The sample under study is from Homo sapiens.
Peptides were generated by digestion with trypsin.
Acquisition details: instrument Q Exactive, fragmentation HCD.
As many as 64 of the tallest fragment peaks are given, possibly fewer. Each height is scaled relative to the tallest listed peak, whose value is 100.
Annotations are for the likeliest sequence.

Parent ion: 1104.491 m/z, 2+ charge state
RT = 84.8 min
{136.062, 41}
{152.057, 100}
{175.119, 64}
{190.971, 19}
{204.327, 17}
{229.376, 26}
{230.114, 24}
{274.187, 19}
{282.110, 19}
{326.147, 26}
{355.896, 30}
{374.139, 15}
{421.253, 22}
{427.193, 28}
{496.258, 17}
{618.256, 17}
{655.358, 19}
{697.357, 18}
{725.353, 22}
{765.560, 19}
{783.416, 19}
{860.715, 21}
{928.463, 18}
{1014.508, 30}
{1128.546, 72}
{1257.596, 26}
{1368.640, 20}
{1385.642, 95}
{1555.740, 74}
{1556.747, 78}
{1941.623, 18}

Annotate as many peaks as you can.
mz,ion
1385.642,y12
1556.747,y14 M+1
1555.740,y14
1128.546,y10
175.119,y1
1014.508,y9
427.193,b4-H3PO4
1257.596,y11
230.114,b2
725.353,b7-H3PO4
421.253,y3
655.358,y5
783.416,y6
274.187,y2

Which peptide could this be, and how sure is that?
{"TQS[Phospho]QQGLQENSSGQSFFVR": "high"}